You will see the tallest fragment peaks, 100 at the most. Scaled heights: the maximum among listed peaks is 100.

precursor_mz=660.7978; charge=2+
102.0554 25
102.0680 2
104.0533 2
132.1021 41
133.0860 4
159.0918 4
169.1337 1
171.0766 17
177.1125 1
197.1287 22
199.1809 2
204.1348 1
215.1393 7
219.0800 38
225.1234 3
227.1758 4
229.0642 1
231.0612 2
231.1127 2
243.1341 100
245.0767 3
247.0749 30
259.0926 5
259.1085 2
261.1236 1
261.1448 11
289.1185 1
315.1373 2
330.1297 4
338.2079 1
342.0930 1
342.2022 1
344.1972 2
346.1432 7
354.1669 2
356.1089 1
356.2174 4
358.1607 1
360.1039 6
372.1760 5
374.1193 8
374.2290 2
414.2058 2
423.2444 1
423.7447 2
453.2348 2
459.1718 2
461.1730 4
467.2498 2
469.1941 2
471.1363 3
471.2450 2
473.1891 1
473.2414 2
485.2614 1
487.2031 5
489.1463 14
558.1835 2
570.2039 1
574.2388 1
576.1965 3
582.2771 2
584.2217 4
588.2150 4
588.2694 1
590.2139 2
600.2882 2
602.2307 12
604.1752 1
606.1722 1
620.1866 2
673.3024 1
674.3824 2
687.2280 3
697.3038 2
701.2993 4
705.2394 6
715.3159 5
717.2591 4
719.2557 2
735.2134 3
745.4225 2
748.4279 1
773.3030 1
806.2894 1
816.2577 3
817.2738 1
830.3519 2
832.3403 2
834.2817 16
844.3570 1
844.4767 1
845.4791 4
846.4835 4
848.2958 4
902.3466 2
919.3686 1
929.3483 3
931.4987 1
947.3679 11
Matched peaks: y1 132.10, y2 261.14, y3 374.23, b2 247.07, b3 346.14, b4 461.17, b5 576.20, b6 705.24, b7 834.28, b8 947.37, y2-H2O 243.13, y3-H2O 356.22, b2-H2O 229.06, b5-H2O 558.18, b6-H2O 687.23, b8-H2O 929.35, a2 219.08, a7 806.29, a8 919.37, internal LL-CO 199.18, internal LL 227.18, internal DD 231.06, internal DE 245.08, internal EE 259.09, internal VDD 330.13, internal DDE-H2O 342.09, internal EEL-H2O 354.17, internal DEE-H2O 356.11, internal DDE 360.10, internal EEL 372.18, internal DEE 374.12, internal VDDE 459.17, internal EELL 485.26, internal DEEL 487.20, internal DDEE 489.15, imm. E 102.06, imm. M 104.05
Proposed sequence: DMVDDEELLEL (99%)
Modifications: none
Elemental formula: C55H89N11O24S
Mass error: +0.6 ppm
Matched intensity: 68%
Backbone bonds with an ion: 9 of 10
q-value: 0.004
Protein: Elongation factor Tu (tuf, P74227)
Residues: 139-149
Precursor neutral mass: 1319.581 Da
Specificity: one end was not made by the enzyme
Residues the ladder does not order: D1-M2

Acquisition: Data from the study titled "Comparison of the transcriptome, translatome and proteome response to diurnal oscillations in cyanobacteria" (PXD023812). Source organism: Synechocystis sp. PCC 6803 substr. GT-I. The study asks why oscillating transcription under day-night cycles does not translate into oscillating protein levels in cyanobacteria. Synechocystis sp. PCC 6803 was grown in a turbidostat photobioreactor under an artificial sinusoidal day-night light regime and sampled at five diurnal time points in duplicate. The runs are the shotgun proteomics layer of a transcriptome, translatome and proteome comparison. Conditions of this sample: strain: PCC 6803 substrain GT-I; material: cells; medium: BG-11; setting: turbidostat photobioreactor, artificial day-night light regime, 7% CO2. The digesting enzyme was trypsin. Precursors were fragmented using HCD; instrument: Q Exactive HF.